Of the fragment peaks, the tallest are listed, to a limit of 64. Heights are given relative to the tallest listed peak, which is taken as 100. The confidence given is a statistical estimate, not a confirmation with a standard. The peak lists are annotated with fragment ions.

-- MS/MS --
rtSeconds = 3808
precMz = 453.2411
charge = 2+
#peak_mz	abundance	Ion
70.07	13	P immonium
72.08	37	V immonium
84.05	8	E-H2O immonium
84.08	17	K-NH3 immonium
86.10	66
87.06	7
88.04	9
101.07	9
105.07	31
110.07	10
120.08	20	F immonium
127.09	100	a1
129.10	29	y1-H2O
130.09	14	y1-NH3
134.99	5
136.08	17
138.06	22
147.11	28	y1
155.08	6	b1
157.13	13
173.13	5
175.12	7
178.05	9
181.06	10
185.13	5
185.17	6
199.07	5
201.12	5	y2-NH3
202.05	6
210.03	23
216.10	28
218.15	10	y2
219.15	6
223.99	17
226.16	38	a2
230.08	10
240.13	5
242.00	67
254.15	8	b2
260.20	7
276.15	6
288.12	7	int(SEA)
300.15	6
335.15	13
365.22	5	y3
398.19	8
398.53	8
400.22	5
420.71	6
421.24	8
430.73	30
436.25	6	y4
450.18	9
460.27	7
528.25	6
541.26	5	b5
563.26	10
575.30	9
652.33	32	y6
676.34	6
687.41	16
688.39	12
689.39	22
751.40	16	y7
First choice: (cam)-PVSEAFAK
Estimated confidence: 0.85
Runners-up: another sequence or form, 0.15
Modified residues: carbamidomethylation on the N-terminus | Calculated mass: 904.4654 Da | Intensity explained: 40% | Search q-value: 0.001 | Protein's organism: Saccharomyces cerevisiae

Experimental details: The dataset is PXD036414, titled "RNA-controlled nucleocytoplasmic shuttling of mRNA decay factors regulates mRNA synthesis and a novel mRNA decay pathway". Sample species: Saccharomyces cerevisiae. Sample details: treatment: anti-FLAG pull-down (bait Xrn1-FLAG); extract: SDS-PAGE in-gel tryptic digest. Digest: trypsin. Spectra were acquired by HCD fragmentation; the instrument was Q Exactive.